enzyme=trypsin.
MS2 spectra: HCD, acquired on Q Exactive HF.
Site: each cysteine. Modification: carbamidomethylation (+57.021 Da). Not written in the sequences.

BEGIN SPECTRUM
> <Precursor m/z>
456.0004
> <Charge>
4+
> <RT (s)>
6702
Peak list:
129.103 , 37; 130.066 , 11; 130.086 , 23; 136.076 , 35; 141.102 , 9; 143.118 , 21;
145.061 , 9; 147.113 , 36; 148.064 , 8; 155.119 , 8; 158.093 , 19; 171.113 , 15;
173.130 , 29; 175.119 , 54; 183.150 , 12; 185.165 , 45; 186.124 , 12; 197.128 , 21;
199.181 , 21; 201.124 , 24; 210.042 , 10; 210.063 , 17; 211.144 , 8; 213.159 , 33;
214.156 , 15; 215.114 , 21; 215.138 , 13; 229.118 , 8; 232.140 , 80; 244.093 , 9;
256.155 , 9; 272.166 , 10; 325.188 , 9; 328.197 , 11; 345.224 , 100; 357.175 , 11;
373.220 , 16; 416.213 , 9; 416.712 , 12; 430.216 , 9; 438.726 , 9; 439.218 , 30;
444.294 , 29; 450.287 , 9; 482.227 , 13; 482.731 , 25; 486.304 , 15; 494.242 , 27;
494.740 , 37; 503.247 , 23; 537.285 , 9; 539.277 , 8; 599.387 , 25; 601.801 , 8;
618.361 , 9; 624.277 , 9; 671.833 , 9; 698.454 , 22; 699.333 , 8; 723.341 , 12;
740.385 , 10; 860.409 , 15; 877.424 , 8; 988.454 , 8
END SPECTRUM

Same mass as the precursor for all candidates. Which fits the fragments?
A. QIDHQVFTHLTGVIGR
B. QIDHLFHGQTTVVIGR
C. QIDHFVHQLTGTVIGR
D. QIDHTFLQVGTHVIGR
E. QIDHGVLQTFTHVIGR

Result: C, QIDHFVHQLTGTVIGR. Matched ions (b and y): 6 for A, 6 for B, 10 for C, 6 for D and 6 for E.

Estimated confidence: confident
What each peak is: 143.118 int. IG-CO, 158.093 y1-NH3, 171.113 int. IG, 173.130 int. TV-CO, 175.119 y1, 185.165 int. VI-CO, 197.128 int. LT-H2O, 201.124 int. TV, 213.159 int. VI, 214.156 a2, 215.114 y2-NH3, 215.138 int. LT, 229.118 int. ID, 232.140 y2, 328.197 y3-NH3, 345.224 y3, 357.175 b3, 430.216 b7-H2O++, 439.218 b7++, 444.294 y4, 494.242 b4, 494.740 b8-NH3++, 503.247 b8++, 601.801 b10-NH3++, 624.277 b5-NH3, 723.341 b6-NH3, 740.385 b6, 860.409 b7-NH3, 877.424 b7, 988.454 b8-NH3